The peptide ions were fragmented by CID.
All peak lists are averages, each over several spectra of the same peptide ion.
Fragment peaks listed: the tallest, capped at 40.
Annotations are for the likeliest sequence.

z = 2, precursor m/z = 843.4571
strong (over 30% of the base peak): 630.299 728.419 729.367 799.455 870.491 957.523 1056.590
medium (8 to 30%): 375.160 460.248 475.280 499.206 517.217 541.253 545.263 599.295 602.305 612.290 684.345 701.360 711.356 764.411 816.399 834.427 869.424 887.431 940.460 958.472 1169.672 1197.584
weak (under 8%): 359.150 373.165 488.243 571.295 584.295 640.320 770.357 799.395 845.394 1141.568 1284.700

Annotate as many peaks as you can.
- y4, 475.280
- y7, 728.419
- y8, 799.455
- y9, 870.491
- y10, 957.523
- y11, 1056.590
- y12, 1169.672
- y13, 1284.700
- y16^2, 764.411
- b6, 517.217
- b7, 630.299
- b8, 729.367
- b9, 816.399
- b10, 887.431
- b11, 958.472
- b6-H2O, 499.206
- b7-H2O, 612.290
- b8-H2O, 711.356
- b10-H2O, 869.424
- b11-H2O, 940.460
- a7, 602.305
- internal-VGSD, 359.150
- internal-GSDI, 373.165

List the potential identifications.
ASVGSDIVSAAPGVSLQK (99%)

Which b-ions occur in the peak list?
b6, b7, b8, b9, b10 and b11.

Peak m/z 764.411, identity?
m/z: 764.411 | Ion: y16^2 | Description: the last 16 residues (VGSDIVSAAPGVSLQK), charge 2+

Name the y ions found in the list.
y4, y7, y8, y9, y10, y11, y12, y13 and y16.